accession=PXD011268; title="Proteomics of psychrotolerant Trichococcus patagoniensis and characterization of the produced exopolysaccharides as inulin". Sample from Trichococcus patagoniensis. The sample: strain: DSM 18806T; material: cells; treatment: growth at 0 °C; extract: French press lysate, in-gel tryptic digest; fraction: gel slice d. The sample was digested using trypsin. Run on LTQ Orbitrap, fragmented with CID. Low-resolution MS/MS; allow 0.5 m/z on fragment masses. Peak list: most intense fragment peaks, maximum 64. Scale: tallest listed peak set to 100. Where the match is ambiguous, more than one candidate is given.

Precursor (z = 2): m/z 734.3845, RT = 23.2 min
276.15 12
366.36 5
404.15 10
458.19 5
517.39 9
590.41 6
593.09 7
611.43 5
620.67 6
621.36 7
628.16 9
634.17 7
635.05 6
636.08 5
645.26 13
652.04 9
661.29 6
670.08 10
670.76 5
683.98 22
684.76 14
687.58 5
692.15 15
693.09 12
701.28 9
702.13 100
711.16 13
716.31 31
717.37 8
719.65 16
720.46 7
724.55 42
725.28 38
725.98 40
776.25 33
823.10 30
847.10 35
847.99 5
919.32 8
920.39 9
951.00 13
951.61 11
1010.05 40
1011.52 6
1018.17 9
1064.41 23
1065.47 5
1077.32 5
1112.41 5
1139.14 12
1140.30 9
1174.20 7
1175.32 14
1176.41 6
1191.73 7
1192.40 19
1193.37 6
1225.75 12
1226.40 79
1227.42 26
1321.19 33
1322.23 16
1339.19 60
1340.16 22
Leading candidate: KLSEYAMQLQEK
Posterior probability: 99%
Also possible: none found
PTMs: none
Theoretical neutral mass: 1466.7439 Da
Mass error: +7.2 ppm
Cleavages seen: 11 of 11
Taxon: Trichococcus patagoniensis
Order not shown by the fragments: none
Labelled peaks: 1226.40 -> y10, 1339.19 -> y11, 1010.05 -> y8, 725.98 -> precursor-NH3 2+, 725.28 -> precursor-H2O 2+, 847.10 -> y7, 776.25 -> y6, 1321.19 -> b11, 823.10 -> b7, 1227.42 -> y10 13C, 1064.41 -> b9, 1340.16 -> y11 13C, 1192.40 -> b10, 1322.23 -> b11 13C, 692.15 -> b6, 1175.32 -> b10-NH3, 951.00 -> b8, 645.26 -> y5, 1139.14 -> y9, 276.15 -> y2, 404.15 -> y3, 670.08 -> y11 2+, 628.16 -> y5-NH3, 1140.30 -> y9 13C, 593.09 -> a5, 1174.20 -> b10-H2O, 1193.37 -> b10 13C, 1176.41 -> b10-NH3 13C, 847.99 -> y7 13C, 458.19 -> b4, 1065.47 -> b9 13C